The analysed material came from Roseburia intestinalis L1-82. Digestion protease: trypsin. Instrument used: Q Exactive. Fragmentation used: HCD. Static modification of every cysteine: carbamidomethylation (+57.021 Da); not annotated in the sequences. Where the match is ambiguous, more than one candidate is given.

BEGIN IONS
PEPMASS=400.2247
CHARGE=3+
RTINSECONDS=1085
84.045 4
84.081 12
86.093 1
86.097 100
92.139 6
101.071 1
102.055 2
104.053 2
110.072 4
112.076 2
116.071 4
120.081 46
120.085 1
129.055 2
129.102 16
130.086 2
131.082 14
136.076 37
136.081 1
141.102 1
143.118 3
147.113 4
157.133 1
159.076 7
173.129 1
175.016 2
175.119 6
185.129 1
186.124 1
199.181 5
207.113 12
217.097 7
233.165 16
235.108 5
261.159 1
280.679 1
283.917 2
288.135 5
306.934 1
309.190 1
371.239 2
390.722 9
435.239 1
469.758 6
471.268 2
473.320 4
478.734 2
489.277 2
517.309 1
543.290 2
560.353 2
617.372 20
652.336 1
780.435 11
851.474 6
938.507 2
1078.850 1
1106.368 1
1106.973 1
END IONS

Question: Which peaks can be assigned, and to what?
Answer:
y1 +K 147.113
y4 +GLR 473.320
y5 +S 560.353
y5^2 280.679
y6 +G 617.372
y6^2 309.190
y7 +Y 780.435
y7^2 390.722
y8 +A 851.474
y9 +S 938.507
y9^2 469.758
y10^2 +F 543.290
b2 +IF 261.159
y1-H2O 129.102
y1-NH3 130.086
a2 233.165
int SA-CO 131.082
int SA 159.076
int FS-CO 207.113
int FS-H2O 217.097
int FS 235.108
K-NH3 immonium 84.081
L/I immonium 86.097
F immonium 120.081
Y immonium 136.076

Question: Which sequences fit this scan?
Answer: {"IFSAYGSGLRK": "almost certain, 99%"}

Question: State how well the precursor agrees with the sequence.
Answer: The deviation from the calculated m/z of 400.2241 is +1.4 ppm.

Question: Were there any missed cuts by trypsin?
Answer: 1: after R10.

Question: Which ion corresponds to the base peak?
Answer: It is L/I immonium at m/z 86.097: the immonium ion of leucine or isoleucine.